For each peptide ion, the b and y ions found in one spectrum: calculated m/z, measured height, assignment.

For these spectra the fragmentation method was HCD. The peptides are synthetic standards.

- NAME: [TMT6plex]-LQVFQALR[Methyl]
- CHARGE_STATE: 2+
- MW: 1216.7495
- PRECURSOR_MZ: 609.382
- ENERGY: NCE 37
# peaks
189.135 : 100.0 (y1) | 302.219 : 4.0 (y2) | 343.254 : 42.0 (b1) | 373.256 : 6.0 (y3) | 471.313 : 50.0 (b2)
501.314 : 6.0 (y4) | 570.381 : 59.0 (b3) | 648.383 : 20.0 (y5) | 717.450 : 33.0 (b4) | 747.451 : 16.0 (y6)
845.508 : 38.0 (b5) | 875.510 : 37.0 (y7) | 916.545 : 44.0 (b6) | 1029.629 : 15.0 (b7)
$$$$

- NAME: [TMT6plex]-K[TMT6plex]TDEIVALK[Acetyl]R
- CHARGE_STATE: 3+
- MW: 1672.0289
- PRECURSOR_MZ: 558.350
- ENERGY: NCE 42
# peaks
175.119 : 58.0 (y1) | 294.218 : 11.0 (b1 2+) | 344.742 : 4.0 (b2 2+) | 345.224 : 7.0 (y2) | 402.255 : 100.0 (b3 2+)
458.309 : 9.0 (y3) | 466.776 : 85.0 (b4 2+) | 523.318 : 71.0 (b5 2+) | 529.346 : 24.0 (y4) | 572.853 : 66.0 (b6 2+)
587.428 : 3.0 (b1) | 608.371 : 64.0 (b7 2+) | 628.414 : 26.0 (y5) | 664.913 : 7.0 (b8 2+) | 741.498 : 19.0 (y6)
749.966 : 9.0 (b9 2+) | 803.503 : 6.0 (b3) | 870.541 : 32.0 (y7) | 932.545 : 7.0 (b4) | 985.568 : 7.0 (y8)
1045.629 : 6.0 (b5) | 1086.615 : 13.0 (y9) | 1144.698 : 4.0 (b6) | 1215.735 : 3.0 (b7)
$$$$

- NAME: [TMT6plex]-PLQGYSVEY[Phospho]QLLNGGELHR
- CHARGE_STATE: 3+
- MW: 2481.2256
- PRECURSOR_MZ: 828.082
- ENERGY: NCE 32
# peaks
175.119 : 32.0 (y1) | 312.178 : 18.0 (y2) | 391.699 : 5.0 (y7 2+) | 425.262 : 15.0 (y3) | 440.307 : 11.0 (b2)
448.241 : 7.0 (y8 2+) | 568.366 : 21.0 (b3) | 611.326 : 10.0 (y5) | 625.387 : 15.0 (b4) | 668.347 : 58.0 (y6)
782.390 : 100.0 (y7) | 788.450 : 52.0 (b5) | 875.482 : 51.0 (b6) | 895.474 : 83.0 (y8) | 974.551 : 76.0 (b7)
1008.559 : 38.0 (y9) | 1103.593 : 60.0 (b8) | 1136.617 : 17.0 (y10) | 1346.623 : 18.0 (b9) | 1379.647 : 9.0 (y11)
1474.682 : 16.0 (b10)
$$$$

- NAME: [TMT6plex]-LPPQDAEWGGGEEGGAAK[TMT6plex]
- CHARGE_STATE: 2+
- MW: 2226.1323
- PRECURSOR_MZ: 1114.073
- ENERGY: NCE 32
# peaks
343.254 : 40.0 (b1) | 376.276 : 10.0 (y1) | 440.307 : 4.0 (b2) | 447.313 : 4.0 (y2) | 518.350 : 2.0 (y3)
575.371 : 1.0 (y4) | 632.393 : 8.0 (y5) | 665.418 : 2.0 (b4) | 761.435 : 5.0 (y6) | 780.445 : 12.0 (b5)
845.897 : 2.0 (y15 2+) | 851.482 : 2.0 (b6) | 890.478 : 1.0 (y7) | 894.424 : 6.0 (y16 2+) | 942.950 : 100.0 (y17 2+)
947.500 : 2.0 (y8) | 980.525 : 3.0 (b7) | 1004.521 : 4.0 (y9) | 1061.542 : 10.0 (y10) | 1166.604 : 1.0 (b8)
1247.622 : 6.0 (y11) | 1376.664 : 2.0 (y12) | 1447.702 : 6.0 (y13) | 1884.893 : 2.0 (y17)
$$$$

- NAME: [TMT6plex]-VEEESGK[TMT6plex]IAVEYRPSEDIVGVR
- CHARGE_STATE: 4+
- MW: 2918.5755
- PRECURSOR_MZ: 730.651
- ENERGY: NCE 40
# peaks
175.119 : 89.8 (y1) | 274.187 : 4.5 (y2) | 329.239 : 21.6 (b1) | 331.209 : 12.5 (y3) | 430.277 : 13.6 (y4)
458.281 : 19.3 (b2) | 486.261 : 6.8 (y9 2+) | 543.361 : 77.3 (y5) | 564.312 : 4.5 (y10 2+) | 587.324 : 17.0 (b3)
609.343 : 48.9 (b7 2+) | 645.844 : 90.9 (y11 2+) | 650.363 : 19.3 (b13 3+) | 658.388 : 25.0 (y6) | 665.885 : 29.5 (b8 2+)
687.395 : 11.4 (y16 3+) | 701.403 : 54.5 (b9 2+) | 706.402 : 12.5 (y17 3+) | 716.366 : 19.3 (b4) | 735.413 : 12.5 (y18 3+)
750.937 : 31.8 (b10 2+) | 759.899 : 5.7 (y13 2+) | 778.427 : 20.5 (y19 3+) | 787.431 : 17.0 (y7) | 793.081 : 95.5 (b17 3+)
795.418 : 11.4 (y14 2+) | 803.398 : 6.8 (b5) | 821.441 : 10.2 (y20 3+) | 830.776 : 14.8 (b18 3+) | 851.960 : 9.1 (y15 2+)
863.799 : 9.1 (b19 3+) | 864.455 : 13.6 (y21 3+) | 874.463 : 18.2 (y8) | 882.806 : 19.3 (b20 3+) | 896.990 : 15.9 (b12 2+)
915.829 : 14.8 (b21 3+) | 971.516 : 100.0 (y9) | 1030.589 : 13.6 (y16 2+) | 1189.118 : 10.2 (b17 2+) | 1231.658 : 9.1 (y20 2+)
1245.660 : 12.5 (b18 2+)
$$$$

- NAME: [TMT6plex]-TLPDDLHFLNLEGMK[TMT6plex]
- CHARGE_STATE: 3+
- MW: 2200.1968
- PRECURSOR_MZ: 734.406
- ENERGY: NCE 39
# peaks
331.218 : 14.0 (b1) | 376.276 : 30.0 (y1) | 444.302 : 30.0 (b2) | 507.316 : 10.0 (y2) | 511.279 : 100.0 (b7 2+)
564.338 : 55.0 (y3) | 584.814 : 32.0 (b8 2+) | 641.356 : 9.0 (b9 2+) | 656.382 : 13.0 (b4) | 659.363 : 4.0 (y9 2+)
693.380 : 39.0 (y4) | 698.377 : 14.0 (b10 2+) | 754.919 : 4.0 (b11 2+) | 771.409 : 99.0 (b5) | 773.418 : 3.0 (y11 2+)
806.464 : 19.0 (y5) | 847.951 : 1.0 (b13 2+) | 884.493 : 95.0 (b6) | 920.507 : 24.0 (y6) | 1021.552 : 5.0 (b7)
1033.591 : 18.0 (y7) | 1180.660 : 10.0 (y8)
$$$$

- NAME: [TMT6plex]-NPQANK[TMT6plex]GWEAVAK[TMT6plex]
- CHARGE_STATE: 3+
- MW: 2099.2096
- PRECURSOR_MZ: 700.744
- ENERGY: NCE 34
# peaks
344.213 : 100.0 (b1) | 376.276 : 31.2 (y1) | 447.313 : 37.5 (y2) | 546.381 : 18.8 (y3) | 556.335 : 12.5 (b6 2+)
569.324 : 12.5 (b3) | 584.846 : 12.5 (b7 2+) | 617.418 : 25.0 (y4) | 677.885 : 12.5 (b8 2+) | 742.407 : 18.8 (b9 2+)
746.461 : 18.8 (y5) | 766.453 : 6.2 (y10 2+) | 777.925 : 12.5 (b10 2+) | 827.459 : 6.2 (b11 2+) | 879.009 : 37.5 (y12 2+)
989.562 : 12.5 (y7)
$$$$

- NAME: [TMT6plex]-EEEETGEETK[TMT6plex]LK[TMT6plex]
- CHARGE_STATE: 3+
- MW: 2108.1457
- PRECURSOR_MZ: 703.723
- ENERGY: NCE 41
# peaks
359.213 : 58.0 (b1) | 376.276 : 100.0 (y1) | 423.812 : 15.0 (y3 2+) | 474.336 : 48.0 (y4 2+) | 488.255 : 48.0 (b2)
489.360 : 56.0 (y2) | 538.858 : 29.0 (y5 2+) | 603.379 : 8.0 (y6 2+) | 617.298 : 46.0 (b3) | 631.890 : 20.0 (y7 2+)
682.414 : 32.0 (y8 2+) | 746.341 : 39.0 (b4) | 746.935 : 18.0 (y9 2+) | 810.904 : 25.0 (b10 2+) | 811.456 : 19.0 (y10 2+)
846.618 : 10.0 (y3) | 847.388 : 17.0 (b5) | 867.446 : 14.0 (b11 2+) | 875.977 : 21.0 (y11 2+) | 904.410 : 16.0 (b6)
947.665 : 8.0 (y4) | 1033.452 : 23.0 (b7) | 1076.708 : 5.0 (y5) | 1162.495 : 13.0 (b8) | 1205.751 : 3.0 (y6)
1262.772 : 5.0 (y7) | 1263.543 : 6.0 (b9) | 1363.820 : 4.0 (y8)
$$$$

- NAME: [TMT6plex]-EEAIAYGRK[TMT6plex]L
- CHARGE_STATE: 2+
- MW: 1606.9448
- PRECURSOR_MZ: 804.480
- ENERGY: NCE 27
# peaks
359.213 : 58.0 (b1) | 488.255 : 65.0 (b2) | 489.360 : 37.0 (y2) | 559.292 : 43.0 (b3) | 560.856 : 69.0 (y8 2+)
625.377 : 74.0 (y9 2+) | 672.377 : 54.0 (b4) | 702.482 : 24.0 (y4) | 738.932 : 100.0 (b9 2+) | 743.414 : 43.0 (b5)
865.546 : 28.0 (y5) | 936.583 : 48.0 (y6) | 1049.667 : 26.0 (y7) | 1119.600 : 15.0 (b8) | 1120.704 : 41.0 (y8)
1249.747 : 30.0 (y9)
$$$$

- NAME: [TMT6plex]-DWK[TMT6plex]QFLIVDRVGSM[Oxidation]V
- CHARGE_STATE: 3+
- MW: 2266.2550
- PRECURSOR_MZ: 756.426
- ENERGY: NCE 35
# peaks
345.197 : 53.9 (b1) | 444.771 : 30.8 (b3 2+) | 508.800 : 61.5 (b4 2+) | 582.334 : 84.6 (b5 2+) | 638.876 : 100.0 (b6 2+)
664.345 : 15.4 (y6) | 695.418 : 76.9 (b7 2+) | 744.953 : 23.1 (b8 2+) | 779.372 : 7.7 (y7) | 802.466 : 53.9 (b9 2+)
878.440 : 15.4 (y8) | 930.051 : 38.5 (b11 2+) | 962.040 : 15.4 (y14 2+) | 991.524 : 15.4 (y9) | 1104.608 : 7.7 (y10)
$$$$

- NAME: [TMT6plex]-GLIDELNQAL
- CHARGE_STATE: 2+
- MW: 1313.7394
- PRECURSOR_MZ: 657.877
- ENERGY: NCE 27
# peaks
132.102 : 8.6 (y1) | 203.139 : 17.2 (y2) | 331.198 : 9.7 (y3) | 400.276 : 5.4 (b2) | 445.241 : 6.5 (y4)
513.360 : 34.4 (b3) | 628.387 : 23.6 (b4) | 757.429 : 100.0 (b5) | 870.513 : 80.6 (b6) | 984.556 : 33.3 (b7)
1112.615 : 11.8 (b8) | 1183.652 : 2.2 (b9)
$$$$

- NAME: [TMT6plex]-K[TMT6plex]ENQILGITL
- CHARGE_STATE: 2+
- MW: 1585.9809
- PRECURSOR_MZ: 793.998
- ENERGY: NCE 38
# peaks
132.102 : 2.0 (y1) | 233.150 : 15.0 (y2) | 536.332 : 66.0 (b5 2+) | 587.428 : 3.0 (b1) | 592.874 : 45.0 (b6 2+)
621.385 : 100.0 (b7 2+) | 677.927 : 13.0 (b8 2+) | 716.471 : 2.0 (b2) | 728.450 : 4.0 (b9 2+) | 830.514 : 3.0 (b3)
958.572 : 9.0 (b4) | 1071.656 : 5.0 (b5) | 1184.740 : 3.0 (b6) | 1241.762 : 5.0 (b7)
$$$$

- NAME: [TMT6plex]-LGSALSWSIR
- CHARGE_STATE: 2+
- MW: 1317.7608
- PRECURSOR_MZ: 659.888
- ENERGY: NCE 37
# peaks
175.119 : 100.0 (y1) | 288.203 : 18.0 (y2) | 343.254 : 68.0 (b1) | 375.235 : 7.0 (y3) | 400.276 : 12.0 (b2)
487.308 : 15.0 (b3) | 558.345 : 35.0 (b4) | 561.314 : 6.0 (y4) | 648.346 : 13.0 (y5) | 671.429 : 40.0 (b5)
758.461 : 61.0 (b6) | 761.430 : 11.0 (y6) | 832.468 : 12.0 (y7) | 919.500 : 17.0 (y8) | 944.540 : 15.0 (b7)
976.521 : 77.0 (y9) | 1031.572 : 40.0 (b8) | 1144.656 : 20.0 (b9)
$$$$

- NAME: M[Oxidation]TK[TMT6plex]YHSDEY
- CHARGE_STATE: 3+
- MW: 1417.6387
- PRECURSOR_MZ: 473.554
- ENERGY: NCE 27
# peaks
182.081 : 44.0 (y1) | 249.090 : 2.0 (b2) | 303.678 : 1.0 (b3 2+) | 453.739 : 9.0 (b5 2+) | 497.255 : 4.0 (b6 2+)
554.768 : 46.0 (b7 2+) | 585.785 : 4.0 (y7 2+) | 619.290 : 100.0 (b8 2+) | 636.309 : 3.0 (y8 2+) | 769.412 : 4.0 (b4)
813.305 : 2.0 (y6)
$$$$